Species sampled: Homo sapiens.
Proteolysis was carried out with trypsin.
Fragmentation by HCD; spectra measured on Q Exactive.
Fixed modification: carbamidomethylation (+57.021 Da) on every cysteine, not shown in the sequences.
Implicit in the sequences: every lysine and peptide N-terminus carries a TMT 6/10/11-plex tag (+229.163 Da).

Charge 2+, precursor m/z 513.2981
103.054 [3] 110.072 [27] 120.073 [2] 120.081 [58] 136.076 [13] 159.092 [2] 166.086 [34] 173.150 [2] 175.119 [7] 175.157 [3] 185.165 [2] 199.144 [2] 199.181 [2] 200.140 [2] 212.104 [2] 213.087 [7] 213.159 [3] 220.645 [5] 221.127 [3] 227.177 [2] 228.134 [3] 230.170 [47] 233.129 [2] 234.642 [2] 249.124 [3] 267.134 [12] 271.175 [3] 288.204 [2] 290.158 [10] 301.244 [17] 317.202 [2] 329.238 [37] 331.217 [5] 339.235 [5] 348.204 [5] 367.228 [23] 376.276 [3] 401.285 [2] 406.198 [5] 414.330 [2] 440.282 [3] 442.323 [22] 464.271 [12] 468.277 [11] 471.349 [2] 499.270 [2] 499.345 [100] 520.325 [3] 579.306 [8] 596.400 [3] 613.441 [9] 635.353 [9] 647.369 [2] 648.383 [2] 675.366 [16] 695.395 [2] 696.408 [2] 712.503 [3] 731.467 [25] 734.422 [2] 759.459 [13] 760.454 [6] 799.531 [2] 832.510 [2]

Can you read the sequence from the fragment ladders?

The neutral mass is 1024.582 Da for the 2+ precursor at m/z 513.2981.

The b series goes from the N-terminus, and its starting value is a proton (1.007):
b1 329.238: +328.231 = V with the terminal +229.16
b2 442.323: +113.085 = L/I
b3 499.345: +57.022 = G
b4 596.400: +97.055 = P
b5 759.459: +163.059 = Y
Last b ion to MH+ minus water: 248.12 = maybe F + T; order not shown

Result: VLGPY{248.12}, incomplete where a mass is shown. Any L could be I.

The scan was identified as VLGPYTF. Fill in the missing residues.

248.12: TF, 248.116 by calculation
Whole peptide: calculated 1024.580 Da, measured 1024.582.

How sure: 0.98
Peak identities:
  120.081 imm F
  136.076 imm Y
  166.086 y1
  230.170 cleaved tag
  249.124 y2-H2O
  267.134 y2
  301.244 a1
  329.238 b1
  414.330 a2
  442.323 b2
  471.349 a3
  499.345 b3
  596.400 b4
  731.467 a5
  759.459 b5